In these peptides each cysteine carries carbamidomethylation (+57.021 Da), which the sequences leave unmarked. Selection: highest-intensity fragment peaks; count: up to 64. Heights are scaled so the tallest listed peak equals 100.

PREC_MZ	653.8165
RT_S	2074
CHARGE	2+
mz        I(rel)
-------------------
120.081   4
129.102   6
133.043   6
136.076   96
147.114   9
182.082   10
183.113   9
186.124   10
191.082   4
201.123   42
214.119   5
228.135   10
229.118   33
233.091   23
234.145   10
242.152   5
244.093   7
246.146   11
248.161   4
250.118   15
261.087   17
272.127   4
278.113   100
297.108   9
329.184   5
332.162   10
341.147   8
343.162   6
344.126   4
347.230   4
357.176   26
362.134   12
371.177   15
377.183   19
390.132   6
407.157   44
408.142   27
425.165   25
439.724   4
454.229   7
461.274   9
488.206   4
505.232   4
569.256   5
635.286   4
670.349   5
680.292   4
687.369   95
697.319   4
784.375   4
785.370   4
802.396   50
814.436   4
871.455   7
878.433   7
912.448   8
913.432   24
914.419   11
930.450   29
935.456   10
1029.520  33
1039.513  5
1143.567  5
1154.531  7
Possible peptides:
  YNVQDPENLSK [0.99]
Modifications: none | Formula: C56H87N15O21 | Calculated mass: 1305.6201 Da | Matched intensity: 66% | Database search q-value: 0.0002 | Source protein: Carboxylic ester hydrolase (AO090701000542, Q2U875) | Protein positions: 480-490
Assigned peaks: y1 at 147.114, y2 at 234.145, y3 at 347.230, y4 at 461.274, y6 at 687.369, y7 at 802.396, y8 at 930.450, y9 at 1029.520, y10 at 1143.567, b2 at 278.113, b3 at 377.183, y1-H2O at 129.102, y6-NH3 at 670.349, y7-NH3 at 785.370, y8-H2O at 912.448, y8-NH3 at 913.432, b2-NH3 at 261.087, a2 at 250.118, int. LS-H2O at 183.113, int. NV-CO at 186.124, int. LS at 201.123, int. NV at 214.119, int. VQ at 228.135, int. QD at 244.093, int. QDP at 341.147, int. VQD at 343.162, int. ENL at 357.176, int. PENL at 454.229, imm. Y at 136.076

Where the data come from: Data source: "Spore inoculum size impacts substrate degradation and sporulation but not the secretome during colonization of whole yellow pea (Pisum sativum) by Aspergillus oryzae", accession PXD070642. Species listed for the study: Lathyrus oleraceus and Aspergillus oryzae RIB40. The sample: material: aqueous extract of colonized pea; time: 7 days; medium: whole yellow pea (solid-state fermentation). The proteins had been digested by trypsin. The mass spectrometer was Orbitrap Exploris 480.